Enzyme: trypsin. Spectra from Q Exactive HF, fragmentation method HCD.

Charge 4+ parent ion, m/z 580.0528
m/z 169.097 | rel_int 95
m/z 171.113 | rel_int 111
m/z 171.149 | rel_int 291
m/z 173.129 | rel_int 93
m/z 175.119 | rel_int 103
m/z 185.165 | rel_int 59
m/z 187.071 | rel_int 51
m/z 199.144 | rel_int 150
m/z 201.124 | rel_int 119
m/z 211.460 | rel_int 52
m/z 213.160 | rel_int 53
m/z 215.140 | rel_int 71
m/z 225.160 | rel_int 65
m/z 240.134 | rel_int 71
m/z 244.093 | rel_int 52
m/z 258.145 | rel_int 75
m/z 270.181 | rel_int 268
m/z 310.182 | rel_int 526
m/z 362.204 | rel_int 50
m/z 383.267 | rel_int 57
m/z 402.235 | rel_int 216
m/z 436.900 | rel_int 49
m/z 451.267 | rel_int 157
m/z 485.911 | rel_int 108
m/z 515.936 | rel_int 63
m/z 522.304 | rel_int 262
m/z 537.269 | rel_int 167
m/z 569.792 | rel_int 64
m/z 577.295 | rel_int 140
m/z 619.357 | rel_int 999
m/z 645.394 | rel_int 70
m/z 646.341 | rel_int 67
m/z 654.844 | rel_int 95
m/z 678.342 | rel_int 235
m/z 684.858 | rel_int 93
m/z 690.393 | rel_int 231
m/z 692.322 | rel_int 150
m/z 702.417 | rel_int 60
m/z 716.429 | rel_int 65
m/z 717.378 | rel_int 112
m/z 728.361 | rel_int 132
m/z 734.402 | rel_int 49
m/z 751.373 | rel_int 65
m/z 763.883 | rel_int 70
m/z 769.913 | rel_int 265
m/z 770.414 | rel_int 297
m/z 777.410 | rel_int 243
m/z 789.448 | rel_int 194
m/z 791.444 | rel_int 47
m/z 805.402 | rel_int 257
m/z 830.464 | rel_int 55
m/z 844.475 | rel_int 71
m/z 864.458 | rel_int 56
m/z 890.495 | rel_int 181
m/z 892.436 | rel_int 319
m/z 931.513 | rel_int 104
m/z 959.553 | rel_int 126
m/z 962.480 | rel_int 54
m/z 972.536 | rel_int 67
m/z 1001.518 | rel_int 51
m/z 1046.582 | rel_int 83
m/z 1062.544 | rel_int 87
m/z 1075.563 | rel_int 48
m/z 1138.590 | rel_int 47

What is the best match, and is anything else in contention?
NDGHTLLIHHIGM[Oxidation]ATAPALYR
Confidence: almost certain
Other contenders: -

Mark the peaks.
175.119 (y(1) +R), 451.267 (y(3) +LY), 522.304 (y(4) +A), 619.357 (y(5) +P), 310.182 (y(5) 2+), 690.393 (y(6) +A), 791.444 (y(7) +T), 751.373 (b(7)), 864.458 (b(8) +I), 1001.518 (b(9) +H), 569.792 (b(10) 2+ +H), 654.844 (b(12) 2+ +IG), 436.900 (b(12) 3+), 728.361 (b(13) 2+ +M[Oxidation]), 485.911 (b(13) 3+), 763.883 (b(14) 2+ +A), 844.475 (y(8)-H2O), 805.402 (b(15)-H2O 2+), 240.134 (internal APA)
Likely interfering peptide: LSGLSVQISQK (2+), giving 201.124 (b(2)), 258.145 (b(3)), 362.204 (y(3)), 702.417 (y(6)), 789.448 (y(7)), 959.553 (y(9)), 1046.582 (y(10))